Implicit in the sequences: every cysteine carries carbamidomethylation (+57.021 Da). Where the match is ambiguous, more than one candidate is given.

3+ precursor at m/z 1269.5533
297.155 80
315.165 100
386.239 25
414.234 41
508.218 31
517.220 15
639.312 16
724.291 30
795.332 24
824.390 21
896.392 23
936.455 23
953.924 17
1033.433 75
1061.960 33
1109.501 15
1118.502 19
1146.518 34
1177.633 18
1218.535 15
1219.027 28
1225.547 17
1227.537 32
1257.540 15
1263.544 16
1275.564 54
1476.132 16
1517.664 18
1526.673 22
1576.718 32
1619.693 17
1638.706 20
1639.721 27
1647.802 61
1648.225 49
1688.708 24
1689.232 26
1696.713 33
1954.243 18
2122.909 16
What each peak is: nothing assigned
Peptide: no reliable match
Observed mass: 3805.638 Da

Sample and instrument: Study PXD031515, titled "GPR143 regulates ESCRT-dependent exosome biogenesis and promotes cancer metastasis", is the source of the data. The sample comes from Homo sapiens. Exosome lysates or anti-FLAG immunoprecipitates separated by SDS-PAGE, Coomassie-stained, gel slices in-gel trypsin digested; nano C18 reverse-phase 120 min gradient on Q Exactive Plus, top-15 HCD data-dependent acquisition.